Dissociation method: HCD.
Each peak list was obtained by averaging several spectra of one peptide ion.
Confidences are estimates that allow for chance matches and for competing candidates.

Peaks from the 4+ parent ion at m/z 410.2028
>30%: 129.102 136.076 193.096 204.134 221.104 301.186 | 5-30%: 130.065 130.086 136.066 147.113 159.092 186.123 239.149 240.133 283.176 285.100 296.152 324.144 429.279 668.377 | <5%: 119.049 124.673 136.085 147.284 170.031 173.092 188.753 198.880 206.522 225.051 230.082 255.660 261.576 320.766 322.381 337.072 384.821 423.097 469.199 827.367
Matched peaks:
mz,ion
129.102,a2
130.086,y1-NH3
136.076,imm. Y
147.113,y1
159.092,imm. W
186.123,y2-H2O
204.134,y2
283.176,y3-H2O
285.100,M[Oxidation]H internal
296.152,HW-CO internal
301.186,y3
324.144,HW internal
429.279,y4
668.377,y6-NH3
Candidate: VGYM[Oxidation]HWYQQKPGK
Conf.: 60%
Not ruled out: VGYMHW[Oxidation]YQQKPGK [15%]; VGYMH[Oxidation]WYQQKPGK [10%]
The peaks do not settle the modification site.